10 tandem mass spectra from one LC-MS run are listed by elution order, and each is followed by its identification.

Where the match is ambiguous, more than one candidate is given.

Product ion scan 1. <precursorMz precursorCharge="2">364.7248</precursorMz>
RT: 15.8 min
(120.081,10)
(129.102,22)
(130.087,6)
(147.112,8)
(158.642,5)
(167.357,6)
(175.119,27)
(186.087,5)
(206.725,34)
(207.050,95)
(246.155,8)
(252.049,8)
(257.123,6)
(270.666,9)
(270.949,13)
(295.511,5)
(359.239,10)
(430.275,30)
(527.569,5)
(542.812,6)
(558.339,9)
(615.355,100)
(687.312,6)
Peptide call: IGQAIAR
Posterior probability: 99%
Calculated monoisotopic mass: 727.4341 Da | Error: +1.3 ppm | Share of listed intensity explained: 45%
Assignments: {"y1+": 175.12, "int. GQ": 186.09, "y2+": 246.16, "int. GQA": 257.12, "y3+": 359.24, "y4+": 430.28, "y5+": 558.34, "y6+": 615.36}

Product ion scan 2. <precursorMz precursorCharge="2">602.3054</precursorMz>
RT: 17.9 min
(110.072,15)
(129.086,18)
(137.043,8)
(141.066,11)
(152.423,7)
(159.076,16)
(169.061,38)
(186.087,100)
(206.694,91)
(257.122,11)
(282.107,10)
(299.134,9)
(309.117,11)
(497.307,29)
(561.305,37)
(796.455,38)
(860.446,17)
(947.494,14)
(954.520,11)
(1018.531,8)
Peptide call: GQASPTTPIGM[Oxidation]K
Posterior probability: 90%
Calculated monoisotopic mass: 1202.5965 Da | Error: -0.2 ppm | Share of listed intensity explained: 66%
Assignments: {"int. AS-H2O": 141.07, "int. AS": 159.08, "b2-NH3+": 169.06, "b2+": 186.09, "b3+": 257.12, "y5-CH4SO+": 497.31, "y5+": 561.31, "y8-CH4SO+": 796.46, "y8+": 860.45, "y9+": 947.49, "y10-CH4SO+": 954.52, "y10+": 1018.53}

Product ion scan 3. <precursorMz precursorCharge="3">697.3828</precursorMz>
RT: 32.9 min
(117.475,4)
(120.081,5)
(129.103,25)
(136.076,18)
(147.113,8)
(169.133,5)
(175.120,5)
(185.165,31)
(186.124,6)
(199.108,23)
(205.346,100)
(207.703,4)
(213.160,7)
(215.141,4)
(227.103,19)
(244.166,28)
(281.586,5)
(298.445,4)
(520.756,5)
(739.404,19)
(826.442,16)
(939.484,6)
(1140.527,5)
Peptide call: IVPELGKGPVM[Oxidation]DVGPNINPK
Posterior probability: 90%
Calculated monoisotopic mass: 2089.1242 Da | Error: +1.2 ppm | Share of listed intensity explained: 40%
Assignments: {"y1-H2O+": 129.10, "y1+": 147.11, "a2+": 185.17, "b2+": 213.16, "y2+": 244.17, "y7+": 739.40, "y16++": 826.44, "y18++": 939.48}

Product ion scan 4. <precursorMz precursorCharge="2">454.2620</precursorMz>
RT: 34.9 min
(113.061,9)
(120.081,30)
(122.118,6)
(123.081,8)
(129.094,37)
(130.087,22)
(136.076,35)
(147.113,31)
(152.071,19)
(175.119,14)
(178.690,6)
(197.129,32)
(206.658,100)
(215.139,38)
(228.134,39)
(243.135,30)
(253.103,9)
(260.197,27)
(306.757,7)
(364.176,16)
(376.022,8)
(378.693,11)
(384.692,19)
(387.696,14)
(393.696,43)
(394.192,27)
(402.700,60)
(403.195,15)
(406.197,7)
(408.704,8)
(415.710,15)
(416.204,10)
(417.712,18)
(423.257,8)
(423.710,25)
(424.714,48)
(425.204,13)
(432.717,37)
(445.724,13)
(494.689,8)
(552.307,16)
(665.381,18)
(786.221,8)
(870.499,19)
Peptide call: ELLEYLK
Posterior probability: 99%
Calculated monoisotopic mass: 906.5062 Da | Error: +3.5 ppm | Share of listed intensity explained: 24%
Assignments: {"y1-NH3+": 130.09, "Y immonium": 136.08, "y1+": 147.11, "a2+": 215.14, "b2+": 243.14, "y2+": 260.20, "int. LEY": 406.20, "y3+": 423.26, "y4+": 552.31, "y5+": 665.38}

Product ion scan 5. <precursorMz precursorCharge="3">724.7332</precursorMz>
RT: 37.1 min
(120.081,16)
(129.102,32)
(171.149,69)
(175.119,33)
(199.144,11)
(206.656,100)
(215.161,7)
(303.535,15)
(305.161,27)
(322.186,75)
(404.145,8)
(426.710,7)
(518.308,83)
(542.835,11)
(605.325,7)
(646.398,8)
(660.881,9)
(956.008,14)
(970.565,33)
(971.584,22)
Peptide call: VVNGEM[Oxidation]SLKDLPNLKPVFR
Posterior probability: 90%
Calculated monoisotopic mass: 2171.1773 Da | Error: +0.2 ppm | Share of listed intensity explained: 60%
Assignments: {"F immonium": 120.08, "a2+": 171.15, "y1+": 175.12, "b2+": 199.14, "y2-NH3+": 305.16, "y2+": 322.19, "y4+": 518.31, "y5+": 646.40, "y8+": 970.57}

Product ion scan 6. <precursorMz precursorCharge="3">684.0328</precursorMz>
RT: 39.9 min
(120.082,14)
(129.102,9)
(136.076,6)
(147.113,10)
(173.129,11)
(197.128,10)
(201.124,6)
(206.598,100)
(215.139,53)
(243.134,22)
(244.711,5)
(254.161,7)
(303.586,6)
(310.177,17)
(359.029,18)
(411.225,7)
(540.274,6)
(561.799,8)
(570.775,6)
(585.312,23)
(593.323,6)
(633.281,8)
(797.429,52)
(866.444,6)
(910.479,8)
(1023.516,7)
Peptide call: EIVDPRPYAVGSIIETYK
Posterior probability: 90%
Calculated monoisotopic mass: 2049.0783 Da | Error: -0.8 ppm | Share of listed intensity explained: 58%
Assignments: {"y1-H2O+": 129.10, "Y immonium": 136.08, "y1+": 147.11, "int. SI-CO": 173.13, "int. SI": 201.12, "a2+": 215.14, "b2+": 243.13, "int. PR": 254.16, "y2+": 310.18, "y3+": 411.23, "y4+": 540.27, "b10-H2O++": 561.80, "int. PRPYA": 585.31, "y14++": 797.43, "y8+": 910.48, "b9-H2O+": 1023.52}

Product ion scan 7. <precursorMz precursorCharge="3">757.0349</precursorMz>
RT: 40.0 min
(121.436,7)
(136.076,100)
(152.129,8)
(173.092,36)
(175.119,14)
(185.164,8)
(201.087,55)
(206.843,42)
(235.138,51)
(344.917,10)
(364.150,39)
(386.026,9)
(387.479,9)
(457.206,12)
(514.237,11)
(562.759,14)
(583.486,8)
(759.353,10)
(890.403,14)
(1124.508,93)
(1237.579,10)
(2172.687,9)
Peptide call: AEYVIDNNLLPHMGVSPEDR
Posterior probability: 90%
Calculated monoisotopic mass: 2268.0845 Da | Error: -0.7 ppm | Share of listed intensity explained: 72%
Assignments: {"Y immonium": 136.08, "a2+": 173.09, "y1+": 175.12, "b2+": 201.09, "b3+": 364.15, "int. IDNN": 457.21, "y9++": 514.24, "y10++": 562.76, "y7+": 759.35, "y8+": 890.40, "y10+": 1124.51, "y11+": 1237.58}

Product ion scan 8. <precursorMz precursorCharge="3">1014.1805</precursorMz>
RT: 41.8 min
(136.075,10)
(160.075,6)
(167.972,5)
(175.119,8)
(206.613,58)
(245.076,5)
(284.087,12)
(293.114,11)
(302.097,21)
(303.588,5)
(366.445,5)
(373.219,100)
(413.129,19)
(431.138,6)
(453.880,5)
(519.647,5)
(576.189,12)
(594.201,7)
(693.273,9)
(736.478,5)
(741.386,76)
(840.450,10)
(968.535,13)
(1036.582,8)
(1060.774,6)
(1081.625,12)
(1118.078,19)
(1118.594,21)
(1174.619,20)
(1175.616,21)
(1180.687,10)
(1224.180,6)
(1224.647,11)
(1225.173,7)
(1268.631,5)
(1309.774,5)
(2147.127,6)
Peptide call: EGDEYVIYTEGSNFKQVLKVPGVDPTR
Posterior probability: 90%
Calculated monoisotopic mass: 3039.5189 Da | Error: +0.2 ppm | Share of listed intensity explained: 68%
Assignments: {"Y immonium": 136.08, "y1+": 175.12, "int. DE": 245.08, "b3-H2O+": 284.09, "int. EY": 293.11, "b3+": 302.10, "y3+": 373.22, "b4-H2O+": 413.13, "b4+": 431.14, "b5-H2O+": 576.19, "b5+": 594.20, "b6+": 693.27, "y7+": 741.39, "y8+": 840.45, "y9+": 968.54, "y10+": 1081.63, "y20++": 1118.08, "y21++": 1174.62, "y11+": 1180.69, "y22++": 1224.18, "b23-NH3++": 1268.63}

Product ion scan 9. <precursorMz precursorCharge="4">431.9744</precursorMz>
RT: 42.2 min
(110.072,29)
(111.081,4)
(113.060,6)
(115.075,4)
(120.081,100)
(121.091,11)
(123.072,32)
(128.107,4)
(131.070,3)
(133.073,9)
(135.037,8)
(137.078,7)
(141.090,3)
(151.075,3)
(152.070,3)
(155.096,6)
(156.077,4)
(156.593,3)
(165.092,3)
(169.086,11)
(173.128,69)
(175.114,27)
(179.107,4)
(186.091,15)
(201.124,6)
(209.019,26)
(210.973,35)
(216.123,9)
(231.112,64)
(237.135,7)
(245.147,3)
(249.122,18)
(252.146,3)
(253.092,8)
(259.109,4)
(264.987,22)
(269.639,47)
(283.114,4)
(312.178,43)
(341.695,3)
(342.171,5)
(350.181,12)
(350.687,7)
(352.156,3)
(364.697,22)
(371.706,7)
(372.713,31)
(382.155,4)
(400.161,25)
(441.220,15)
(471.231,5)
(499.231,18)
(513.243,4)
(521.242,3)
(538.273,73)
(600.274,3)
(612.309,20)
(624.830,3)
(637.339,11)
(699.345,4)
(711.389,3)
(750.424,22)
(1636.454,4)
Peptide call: EFSIFDHVLVPEHR
Posterior probability: 90%
Calculated monoisotopic mass: 1723.8682 Da | Error: +0.2 ppm | Share of listed intensity explained: 43%
Assignments: {"H immonium": 110.07, "F immonium": 120.08, "y2++": 156.59, "a2+": 249.12, "b2-H2O+": 259.11, "y4++": 269.64, "y2+": 312.18, "int. FDH": 400.16, "y3+": 441.22, "int. FDHV": 499.23, "int. IFDH": 513.24, "y4-NH3+": 521.24, "y4+": 538.27, "y10++": 624.83, "y5+": 637.34, "y6+": 750.42}

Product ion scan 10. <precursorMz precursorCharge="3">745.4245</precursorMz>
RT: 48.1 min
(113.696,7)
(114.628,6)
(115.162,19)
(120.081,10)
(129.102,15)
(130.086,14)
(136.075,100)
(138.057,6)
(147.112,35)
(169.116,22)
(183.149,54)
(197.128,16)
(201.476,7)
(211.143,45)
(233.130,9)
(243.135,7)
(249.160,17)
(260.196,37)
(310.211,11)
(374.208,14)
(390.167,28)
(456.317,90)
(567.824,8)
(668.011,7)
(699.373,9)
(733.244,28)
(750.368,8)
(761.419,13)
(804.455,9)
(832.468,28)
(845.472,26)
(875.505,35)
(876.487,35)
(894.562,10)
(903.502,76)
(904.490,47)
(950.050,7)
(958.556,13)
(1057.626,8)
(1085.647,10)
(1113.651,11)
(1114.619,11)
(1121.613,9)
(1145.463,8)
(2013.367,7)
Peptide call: IRNLTYAAPLYLEM[Oxidation]IPVIK
Posterior probability: 99%
Calculated monoisotopic mass: 2233.2544 Da | Error: -1.2 ppm | Share of listed intensity explained: 73%
Assignments: {"y1-H2O+": 129.10, "y1-NH3+": 130.09, "Y immonium": 136.08, "y1+": 147.11, "int. PL-CO": 183.15, "int. PV": 197.13, "int. PL": 211.14, "int. LE": 243.14, "b4++": 249.16, "y2+": 260.20, "int. IPV": 310.21, "int. PLY": 374.21, "int. LEM[Oxidation]": 390.17, "y4+": 456.32, "b6+": 761.42, "b7+": 832.47, "y7+": 845.47, "a8+": 875.51, "y8-CH4SO+": 894.56, "b8+": 903.50, "y8+": 958.56, "y9-CH4SO+": 1057.63, "a10+": 1085.65, "b10+": 1113.65, "y9+": 1121.61}

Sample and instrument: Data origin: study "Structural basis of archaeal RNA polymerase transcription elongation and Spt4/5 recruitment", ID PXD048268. The specimen is from Pyrococcus furiosus. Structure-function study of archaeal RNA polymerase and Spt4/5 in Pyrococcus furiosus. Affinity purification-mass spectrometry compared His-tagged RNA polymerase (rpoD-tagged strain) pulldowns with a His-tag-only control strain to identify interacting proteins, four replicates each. Sample details: material: His-tag affinity eluate from cell lysate; genotype: His-tagged rpoD (RNA polymerase subunit D); treatment: pulldown bait: His-tagged RNA polymerase; time: 12 hours growth; medium: half-strength SME with yeast extract, peptone, pyruvate; setting: 95 °C, anaerobic. Cleaved with trypsin. Acquisition instrument: Q Exactive HF.